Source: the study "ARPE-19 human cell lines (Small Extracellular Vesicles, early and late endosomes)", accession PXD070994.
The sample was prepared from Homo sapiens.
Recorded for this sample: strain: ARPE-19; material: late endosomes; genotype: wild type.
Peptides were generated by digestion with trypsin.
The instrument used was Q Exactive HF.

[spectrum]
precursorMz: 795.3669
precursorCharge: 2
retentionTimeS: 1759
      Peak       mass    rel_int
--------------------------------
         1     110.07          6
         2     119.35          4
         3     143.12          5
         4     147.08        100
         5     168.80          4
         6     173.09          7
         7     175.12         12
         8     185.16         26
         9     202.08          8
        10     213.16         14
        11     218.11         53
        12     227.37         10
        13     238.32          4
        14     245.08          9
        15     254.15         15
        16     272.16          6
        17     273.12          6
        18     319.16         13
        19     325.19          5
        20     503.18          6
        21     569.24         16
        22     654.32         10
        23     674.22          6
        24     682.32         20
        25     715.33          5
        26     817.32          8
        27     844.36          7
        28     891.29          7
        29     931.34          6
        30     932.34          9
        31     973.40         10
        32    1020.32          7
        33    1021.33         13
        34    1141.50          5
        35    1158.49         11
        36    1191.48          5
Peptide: VLSGQDDEEQGLTAQ
ID confidence: 99%
PTMs: none
Calculated mass: 1588.7217 Da
Error: -1.5 ppm
Protein: Vesicle transport protein SFT2A (SFT2D1, Q8WV19)
Organism: Homo sapiens
Termini: one end was not made by the enzyme
Fragment ions: {"147.08": "y1", "218.11": "y2", "319.16": "y3", "213.16": "b2", "715.33": "b7", "844.36": "b8", "973.40": "b9", "1158.49": "b11", "185.16": "a2", "173.09": "internal TA", "245.08": "internal DE", "254.15": "internal GLT-18", "272.16": "internal GLT", "273.12": "internal SGQ"}